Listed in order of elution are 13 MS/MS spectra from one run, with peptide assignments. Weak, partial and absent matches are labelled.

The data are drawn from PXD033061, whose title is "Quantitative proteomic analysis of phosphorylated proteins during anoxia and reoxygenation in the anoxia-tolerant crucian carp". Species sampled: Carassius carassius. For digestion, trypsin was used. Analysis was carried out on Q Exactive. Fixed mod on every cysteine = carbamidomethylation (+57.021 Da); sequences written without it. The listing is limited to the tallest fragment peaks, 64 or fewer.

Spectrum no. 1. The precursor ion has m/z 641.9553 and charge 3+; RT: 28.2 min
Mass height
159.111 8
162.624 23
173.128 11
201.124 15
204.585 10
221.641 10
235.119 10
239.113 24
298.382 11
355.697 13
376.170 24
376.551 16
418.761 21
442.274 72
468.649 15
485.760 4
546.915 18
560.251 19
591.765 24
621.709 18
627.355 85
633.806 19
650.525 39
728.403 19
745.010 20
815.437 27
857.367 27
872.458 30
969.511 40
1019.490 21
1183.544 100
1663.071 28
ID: THHPSPMS(ph)PGSTGQPLGR, 85%; THHPS(ph)PMSPGSTGQPLGR, 10%
Modifications: phosphorylation on S8; Matched intensity: 51%; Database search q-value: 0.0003
Identified fragments (best match):
221.641: y4 2+
235.119: internal HP
239.113: b2
355.697: y7-H2O 2+
376.170: b3
442.274: y4
560.251: b5
627.355: y6
633.806: y13-H3PO4 2+
728.403: y7
815.437: y8
857.367: b8-H3PO4
872.458: y9
969.511: y10

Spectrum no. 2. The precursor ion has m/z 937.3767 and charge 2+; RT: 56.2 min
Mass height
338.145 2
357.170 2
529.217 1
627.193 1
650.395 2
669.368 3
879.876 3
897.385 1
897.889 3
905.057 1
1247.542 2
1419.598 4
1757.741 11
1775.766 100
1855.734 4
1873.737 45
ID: RMS(ph)GDMSTLSSESSYR, 60%
Identified fragments:
357.170: b3-H3PO4
529.217: b5-H3PO4
627.193: b5
1247.542: y11
1419.598: y13
1873.737: prec

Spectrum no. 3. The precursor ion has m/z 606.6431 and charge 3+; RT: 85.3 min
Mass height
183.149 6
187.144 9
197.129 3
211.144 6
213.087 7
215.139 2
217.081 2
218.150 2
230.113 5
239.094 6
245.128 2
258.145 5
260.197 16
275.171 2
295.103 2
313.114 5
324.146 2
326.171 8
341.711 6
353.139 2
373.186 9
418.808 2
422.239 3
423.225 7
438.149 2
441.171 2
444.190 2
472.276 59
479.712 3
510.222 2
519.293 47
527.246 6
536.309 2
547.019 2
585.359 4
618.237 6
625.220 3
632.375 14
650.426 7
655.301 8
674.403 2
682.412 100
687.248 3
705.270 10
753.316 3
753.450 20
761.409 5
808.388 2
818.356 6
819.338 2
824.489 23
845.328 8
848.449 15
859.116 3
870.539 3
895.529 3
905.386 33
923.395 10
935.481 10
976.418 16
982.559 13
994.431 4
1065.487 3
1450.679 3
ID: NRS(ph)PTSLSAAAPLPDLK, 98%
Modifications: phosphorylation on S3; Matched intensity: 64%; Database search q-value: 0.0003
Identified fragments:
183.149: internal PL-CO
211.144: internal PL
213.087: internal PD
230.113: internal SAA
260.197: y2
326.171: internal LPD
341.711: y6 2+
353.139: b6-H2O 2+
423.225: internal PLPD
438.149: b3
472.276: y4
536.309: internal PLPDL
585.359: y5
618.237: b5-H2O
682.412: y6
705.270: b6-H2O
753.450: y7
818.356: b7-H2O
819.338: b7-NH3
824.489: y8
895.529: y9
905.386: b8-H2O
923.395: b8
976.418: b9-H2O
982.559: y10
994.431: b9

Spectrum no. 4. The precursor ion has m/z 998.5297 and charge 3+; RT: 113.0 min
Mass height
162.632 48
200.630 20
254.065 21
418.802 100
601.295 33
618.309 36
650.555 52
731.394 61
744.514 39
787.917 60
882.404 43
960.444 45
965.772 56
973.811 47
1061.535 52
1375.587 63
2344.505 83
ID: QKHPDKEVEQLIELANYQVLSQQQK, 60%
Identified fragments:
601.295: y5-NH3
618.309: y5
731.394: y6
787.917: b13 2+

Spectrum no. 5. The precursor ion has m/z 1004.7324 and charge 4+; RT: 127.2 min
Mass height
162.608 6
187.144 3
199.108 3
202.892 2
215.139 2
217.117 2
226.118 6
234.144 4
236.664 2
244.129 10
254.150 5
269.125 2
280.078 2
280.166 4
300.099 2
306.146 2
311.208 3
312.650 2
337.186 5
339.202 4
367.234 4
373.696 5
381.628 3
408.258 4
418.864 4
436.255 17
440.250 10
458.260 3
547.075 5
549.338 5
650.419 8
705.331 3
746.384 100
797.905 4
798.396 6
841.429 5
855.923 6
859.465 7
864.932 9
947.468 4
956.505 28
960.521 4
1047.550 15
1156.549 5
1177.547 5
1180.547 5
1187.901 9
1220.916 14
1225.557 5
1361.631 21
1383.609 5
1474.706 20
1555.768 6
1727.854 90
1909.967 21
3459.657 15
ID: AATITGTLSRIS(ph)LNDEEEEKGPEGLNYSTLPGNIMSK, 25%; AATITGTLS(ph)RISLNDEEEEKGPEGLNYSTLPGNIMSK, 20%; AATITGT(ph)LSRISLNDEEEEKGPEGLNYSTLPGNIMSK, 10%
Identified fragments (best match):
217.117: y2-NH3
226.118: b3-H2O
234.144: y2
244.129: b3
269.125: internal PGN
339.202: b4-H2O
373.696: y7 2+
440.250: b5-H2O
458.260: b5
746.384: y7
859.465: y8
960.521: y9
1047.550: y10

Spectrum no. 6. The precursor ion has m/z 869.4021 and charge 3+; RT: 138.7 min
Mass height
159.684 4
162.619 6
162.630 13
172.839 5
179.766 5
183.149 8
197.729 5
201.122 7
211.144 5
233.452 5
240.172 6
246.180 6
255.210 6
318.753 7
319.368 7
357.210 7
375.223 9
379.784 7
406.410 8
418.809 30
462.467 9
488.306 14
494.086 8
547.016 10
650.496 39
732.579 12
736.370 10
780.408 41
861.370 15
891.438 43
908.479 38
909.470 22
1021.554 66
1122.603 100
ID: AKSMDSS(ph)DLSDGPITLQEYLEVK, 25%; AKS(ph)MDSSDLSDGPITLQEYLEVK, 25%; AKSMDS(ph)SDLSDGPITLQEYLEVK, 25%; AKSMDSSDLS(ph)DGPITLQEYLEVK, 15%
Protein: LOW QUALITY PROTEIN: ARF GTPase-activating protein GIT1-like (LOC113114873, A0A6P6QWG3)
Identified fragments (best match):
183.149: internal PI-CO
201.122: internal LS
211.144: internal PI
246.180: y2
357.210: y3-H2O
375.223: y3
488.306: y4
780.408: y6
891.438: y7-NH3
908.479: y7
1021.554: y8
1122.603: y9

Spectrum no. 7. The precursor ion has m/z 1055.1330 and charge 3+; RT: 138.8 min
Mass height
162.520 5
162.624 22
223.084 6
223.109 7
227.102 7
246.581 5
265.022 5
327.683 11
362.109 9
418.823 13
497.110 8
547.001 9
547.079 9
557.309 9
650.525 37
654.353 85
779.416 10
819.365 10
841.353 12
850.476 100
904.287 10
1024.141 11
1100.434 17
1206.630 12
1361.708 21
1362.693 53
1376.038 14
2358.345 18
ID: SYET(ph)PPPSPCAFMDPSLNNQPVPPDAVR, 20%; S(ph)YETPPPSPCAFMDPSLNNQPVPPDAVR, 15%; SYETPPPS(ph)PCAFMDPSLNNQPVPPDAVR, 10%; SY(ph)ETPPPSPCAFMDPSLNNQPVPPDAVR, 5%
Identified fragments (best match):
223.109: a2
327.683: y6 2+
557.309: y5
654.353: y6
850.476: y8
1206.630: y11

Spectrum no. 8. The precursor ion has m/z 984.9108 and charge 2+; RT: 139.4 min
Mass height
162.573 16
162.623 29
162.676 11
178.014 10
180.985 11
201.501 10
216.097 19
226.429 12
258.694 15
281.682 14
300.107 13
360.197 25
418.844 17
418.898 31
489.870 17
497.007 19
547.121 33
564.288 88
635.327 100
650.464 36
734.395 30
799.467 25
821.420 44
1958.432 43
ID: (pyro)-QYSQTS(ph)FDQSVAGFGQR, 45%; (pyro)-QYSQT(ph)SFDQSVAGFGQR, 30%; (pyro)-QYS(ph)QTSFDQSVAGFGQR, 5%
Protein: Synaptoporin-like isoform X1 (LOC113095539, A0A6P6P748)
Identified fragments (best match):
216.097: internal SQ
360.197: y3
564.288: y5
635.327: y6
734.395: y7
821.420: y8

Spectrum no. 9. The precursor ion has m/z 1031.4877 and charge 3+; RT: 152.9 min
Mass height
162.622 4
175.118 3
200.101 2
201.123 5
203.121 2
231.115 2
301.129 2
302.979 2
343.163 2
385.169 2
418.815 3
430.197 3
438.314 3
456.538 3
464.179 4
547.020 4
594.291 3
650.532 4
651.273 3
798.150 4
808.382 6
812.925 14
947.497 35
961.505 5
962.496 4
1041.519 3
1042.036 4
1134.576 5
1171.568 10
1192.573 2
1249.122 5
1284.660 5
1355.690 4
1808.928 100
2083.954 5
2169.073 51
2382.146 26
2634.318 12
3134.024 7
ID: DLNSS(ph)LDVSCLPSPTAALSHPGLAAFSER, 80%; DLNS(ph)SLDVSCLPSPTAALSHPGLAAFSER, 10%
Identified fragments (best match):
175.118: y1
201.123: a2
343.163: b3
430.197: b4
812.925: y16 2+
947.497: y9
961.505: y19 2+
1041.519: y20 2+
1134.576: y22 2+
1171.568: y11
1284.660: y12
1355.690: y13
1808.928: y18
2169.073: y21

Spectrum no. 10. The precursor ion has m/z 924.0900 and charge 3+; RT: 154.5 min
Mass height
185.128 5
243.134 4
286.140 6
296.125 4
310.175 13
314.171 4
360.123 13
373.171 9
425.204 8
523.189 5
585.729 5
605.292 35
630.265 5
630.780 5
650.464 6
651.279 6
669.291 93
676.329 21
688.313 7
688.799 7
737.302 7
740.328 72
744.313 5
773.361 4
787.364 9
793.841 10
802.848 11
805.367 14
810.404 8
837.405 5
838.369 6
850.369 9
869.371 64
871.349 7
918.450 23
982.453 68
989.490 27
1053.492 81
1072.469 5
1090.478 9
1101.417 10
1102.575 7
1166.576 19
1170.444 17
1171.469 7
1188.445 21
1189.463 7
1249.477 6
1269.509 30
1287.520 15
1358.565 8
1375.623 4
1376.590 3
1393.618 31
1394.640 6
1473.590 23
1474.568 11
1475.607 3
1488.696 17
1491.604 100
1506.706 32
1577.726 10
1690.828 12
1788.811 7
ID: ELS(ph)NEHVTESVADLLALEAPM(ox)DYK, 75%; ELSNEHVT(ph)ESVADLLALEAPM(ox)DYK, 15%
Protein: Transporter (LOC113093910, A0A6P6P2N5)
Identified fragments (best match):
185.128: internal LA
243.134: b2
286.140: internal VAD
310.175: y2
314.171: internal ALE
360.123: internal PM(ox)D
373.171: internal SVAD
425.204: y3
523.189: internal PM(ox)DY
605.292: y5-CH4SO
651.279: y5-H2O
669.291: y5
676.329: y6-CH4SO
688.799: b12 2+
737.302: b13-H2O 2+
740.328: y6
793.841: b14-H2O 2+
802.848: b14 2+
810.404: b15-H3PO4 2+
869.371: y7
982.453: y8
989.490: y9-CH4SO
1053.492: y9
1101.417: b9-H2O
1102.575: y10-CH4SO
1166.576: y10
1188.445: b10-H2O
1287.520: b11-H2O
1358.565: b12-H2O
1376.590: b12
1393.618: b13-H3PO4
1473.590: b13-H2O
1474.568: b13-NH3
1491.604: b13
1506.706: b14-H3PO4
1690.828: b16-H3PO4
1788.811: b16

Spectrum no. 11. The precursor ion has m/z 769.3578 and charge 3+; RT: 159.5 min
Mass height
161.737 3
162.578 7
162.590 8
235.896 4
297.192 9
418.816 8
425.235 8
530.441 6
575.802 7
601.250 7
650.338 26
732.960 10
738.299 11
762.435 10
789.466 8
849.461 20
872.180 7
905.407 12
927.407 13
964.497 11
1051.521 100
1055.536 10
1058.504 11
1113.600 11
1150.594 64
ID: KS(ph)VPMDMSSLVSDSFAHLFK, 70%; KSVPMDMS(ph)SLVSDSFAHLFK, 15%; KSVPMDMSS(ph)LVSDSFAHLFK, 5%
Protein: Microtubule-associated protein (LOC113053035, A0A6P6KM76)
Identified fragments (best match):
297.192: b3-H3PO4
425.235: y7 2+
575.802: y10 2+
738.299: b6
762.435: y6
849.461: y7
964.497: y8
1051.521: y9
1058.504: b10-H3PO4
1150.594: y10

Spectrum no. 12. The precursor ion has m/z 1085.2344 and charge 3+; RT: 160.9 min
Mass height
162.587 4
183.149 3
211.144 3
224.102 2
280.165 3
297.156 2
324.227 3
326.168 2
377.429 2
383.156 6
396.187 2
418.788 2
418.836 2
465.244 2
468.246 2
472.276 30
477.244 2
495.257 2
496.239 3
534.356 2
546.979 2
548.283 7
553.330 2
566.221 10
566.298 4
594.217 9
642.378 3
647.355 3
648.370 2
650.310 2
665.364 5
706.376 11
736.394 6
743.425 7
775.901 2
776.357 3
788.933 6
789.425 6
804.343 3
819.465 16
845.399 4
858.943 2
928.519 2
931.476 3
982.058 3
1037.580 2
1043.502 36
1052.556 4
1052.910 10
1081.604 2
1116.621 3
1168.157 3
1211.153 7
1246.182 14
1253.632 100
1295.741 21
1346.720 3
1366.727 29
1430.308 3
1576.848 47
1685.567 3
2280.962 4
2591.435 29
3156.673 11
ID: AVS(ph)GPATVASTAAQPAHFTLPITQLTGIPLDK, 75%; AVSGPAT(ph)VASTAAQPAHFTLPITQLTGIPLDK, 15%
Identified fragments (best match):
297.156: b4-H3PO4
324.227: internal LPI
326.168: internal PLD
465.244: b6-H3PO4
472.276: y4
553.330: internal PITQL
566.298: b7-H3PO4
642.378: y6
648.370: y12 2+
665.364: b8-H3PO4
736.394: b9-H3PO4
743.425: y7
1052.556: prec-H3PO4 3+
1116.621: y21 2+
1246.182: y24 2+
1295.741: y12
1430.308: y28 2+

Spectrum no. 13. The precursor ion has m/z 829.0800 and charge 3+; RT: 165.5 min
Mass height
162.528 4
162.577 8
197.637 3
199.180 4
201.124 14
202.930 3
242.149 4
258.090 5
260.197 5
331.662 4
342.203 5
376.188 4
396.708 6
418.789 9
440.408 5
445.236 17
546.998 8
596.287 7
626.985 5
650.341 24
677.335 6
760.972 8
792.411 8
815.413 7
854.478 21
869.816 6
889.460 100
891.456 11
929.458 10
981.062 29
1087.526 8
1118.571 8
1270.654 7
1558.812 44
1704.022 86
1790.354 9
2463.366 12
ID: LLDFGS(ph)LSNLQVTQPPVGMNFK, 45%; LLDFGSLS(ph)NLQVTQPPVGMNFK, 40%
Protein: Small ribosomal subunit protein eS17 (LOC113042967, A0A6P6JBI5)
Identified fragments (best match):
199.180: a2
342.203: b3
376.188: internal LDF
396.708: y7 2+
445.236: y8 2+
596.287: y5
792.411: y7
889.460: y8
1118.571: y10